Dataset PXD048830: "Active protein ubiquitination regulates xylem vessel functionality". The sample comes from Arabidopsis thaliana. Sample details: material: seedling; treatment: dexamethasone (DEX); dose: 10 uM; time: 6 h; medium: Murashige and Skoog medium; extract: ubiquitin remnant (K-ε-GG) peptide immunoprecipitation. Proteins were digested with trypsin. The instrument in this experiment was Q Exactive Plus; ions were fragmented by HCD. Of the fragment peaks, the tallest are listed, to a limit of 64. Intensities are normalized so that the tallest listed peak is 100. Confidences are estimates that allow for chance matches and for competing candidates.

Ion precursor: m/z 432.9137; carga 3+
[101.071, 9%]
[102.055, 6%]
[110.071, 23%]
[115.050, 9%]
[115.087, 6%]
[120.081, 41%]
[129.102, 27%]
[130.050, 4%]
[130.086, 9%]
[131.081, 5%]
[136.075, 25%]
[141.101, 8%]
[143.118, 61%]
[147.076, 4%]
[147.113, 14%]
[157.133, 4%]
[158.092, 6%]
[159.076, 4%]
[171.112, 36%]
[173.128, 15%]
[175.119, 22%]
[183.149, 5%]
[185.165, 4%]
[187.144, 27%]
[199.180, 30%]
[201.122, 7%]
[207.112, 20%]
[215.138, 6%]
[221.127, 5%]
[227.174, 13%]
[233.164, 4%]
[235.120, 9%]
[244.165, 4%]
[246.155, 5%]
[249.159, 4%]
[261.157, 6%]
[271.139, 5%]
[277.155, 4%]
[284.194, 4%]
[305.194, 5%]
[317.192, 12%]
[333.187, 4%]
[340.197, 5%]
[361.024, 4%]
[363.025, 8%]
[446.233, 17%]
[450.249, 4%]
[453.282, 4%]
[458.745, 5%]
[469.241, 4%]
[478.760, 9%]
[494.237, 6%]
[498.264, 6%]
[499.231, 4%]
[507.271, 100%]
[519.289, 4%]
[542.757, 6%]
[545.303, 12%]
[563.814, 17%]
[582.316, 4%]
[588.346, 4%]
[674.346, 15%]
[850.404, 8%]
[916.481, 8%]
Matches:
1. AVLPK[GG]EVEAAR, 99%
Modifications: a diglycine remnant of ubiquitin on K5 | Precursor error: -0.4 ppm | Precursor neutral mass: 1295.719 Da | Residues whose order the peaks leave open: A1-V2
Assigned peaks:
| m/z | ion |
|---|---|
| 175.119 | y1 |
| 246.155 | y2 |
| 317.192 | y3 |
| 446.233 | y4 |
| 545.303 | y5 |
| 674.346 | y6 |
| 916.481 | y7 |
| 458.745 | y7++ |
| 507.271 | y8++ |
| 563.814 | y9++ |
| 171.112 | b2 |
| 284.194 | b3 |
| 158.092 | y1-NH3 |
| 498.264 | y8-H2O++ |
| 143.118 | a2 |
| 340.197 | internal PK[GG] |
| 453.282 | internal LPK[GG] |
| 469.241 | internal PK[GG]E |
| 102.055 | E immonium |